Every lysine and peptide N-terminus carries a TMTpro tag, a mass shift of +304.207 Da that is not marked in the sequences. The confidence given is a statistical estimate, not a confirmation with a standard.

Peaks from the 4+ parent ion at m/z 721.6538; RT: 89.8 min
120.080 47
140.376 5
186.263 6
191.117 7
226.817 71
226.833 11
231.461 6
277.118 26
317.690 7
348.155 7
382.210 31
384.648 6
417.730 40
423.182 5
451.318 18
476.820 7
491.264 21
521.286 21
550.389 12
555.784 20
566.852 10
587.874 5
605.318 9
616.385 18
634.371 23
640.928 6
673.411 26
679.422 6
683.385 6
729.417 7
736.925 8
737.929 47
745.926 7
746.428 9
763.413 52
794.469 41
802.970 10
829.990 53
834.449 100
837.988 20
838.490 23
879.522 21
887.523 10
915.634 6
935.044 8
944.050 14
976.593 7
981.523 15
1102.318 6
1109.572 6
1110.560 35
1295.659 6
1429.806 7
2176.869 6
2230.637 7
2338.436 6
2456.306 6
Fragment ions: no ion series assigned
Ranked matches: none found

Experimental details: Proteolysis was carried out with trypsin. The mass spectrometer used for acquisition was Orbitrap Fusion Lumos.